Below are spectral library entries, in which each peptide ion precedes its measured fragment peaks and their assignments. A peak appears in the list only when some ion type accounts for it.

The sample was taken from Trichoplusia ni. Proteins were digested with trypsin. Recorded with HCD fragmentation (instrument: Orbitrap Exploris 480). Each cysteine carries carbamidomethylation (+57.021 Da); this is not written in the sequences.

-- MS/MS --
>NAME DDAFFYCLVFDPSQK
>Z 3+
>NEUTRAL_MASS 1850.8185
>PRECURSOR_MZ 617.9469
    [120.081,60] "immonium F"
    [129.102,8] "y(1)-H2O+"
    [130.086,6] "y(1)-NH3+"
    [133.043,23] "immonium C(cam)"
    [136.076,24] "immonium Y"
    [147.113,13] "y(1)+"
    [203.066,10] "a(2)+"
    [231.061,34] "b(2)+"
    [258.145,9] "y(2)-NH3+"
    [263.103,6] "int. FD"
    [295.143,13] "int. FF"
    [302.098,31] "b(3)+"
    [313.151,10] "int. PSQ"
    [362.202,9] "y(3)+"
    [366.181,7] "int. AFF"
    [431.159,6] "b(4)-H2O+"
    [449.166,13] "b(4)+"
    [459.255,100] "y(4)+"
    [471.171,6] "int. FYC"
    [568.243,6] "a(5)+"
    [574.283,8] "y(5)+"
    [596.235,9] "b(5)+"
    [721.354,36] "y(6)+"
    [820.422,19] "y(7)+"
    [919.329,7] "b(7)+"
    [933.500,14] "y(8)+"
Estimated confidence: almost certain